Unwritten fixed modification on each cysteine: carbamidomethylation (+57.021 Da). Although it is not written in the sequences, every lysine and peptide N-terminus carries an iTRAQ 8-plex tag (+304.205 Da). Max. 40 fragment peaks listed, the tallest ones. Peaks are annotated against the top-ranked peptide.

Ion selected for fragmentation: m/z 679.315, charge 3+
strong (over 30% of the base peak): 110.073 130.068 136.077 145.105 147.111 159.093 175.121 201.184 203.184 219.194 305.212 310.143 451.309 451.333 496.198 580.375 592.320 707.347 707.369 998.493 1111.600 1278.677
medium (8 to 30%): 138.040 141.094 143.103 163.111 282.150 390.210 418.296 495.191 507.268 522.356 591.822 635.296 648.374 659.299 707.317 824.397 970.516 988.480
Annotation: 175.121 y1 +R; 390.210 y4 +GAS; 707.347 y7 +PGY; 507.268 b2 +SD; 824.397 b5 +TSE; 136.077 Y immonium; 159.093 W immonium; 305.212 whole tag
Shortlist:
1. SDTSEGWDFPGYGASR - probable, 90%
Formula: C82[13C]7H126N23[15N]O31
Matched intensity: 23%
Neutral mass: 2034.923 Da
Order taken from the database: S1-D2, T3-E5, G6-F9, P10-Y12, G13-S15

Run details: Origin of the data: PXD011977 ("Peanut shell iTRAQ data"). The sample was obtained from Arachis hypogaea. Peptides were produced with trypsin as the protease. Instrument for these spectra: TripleTOF 5600.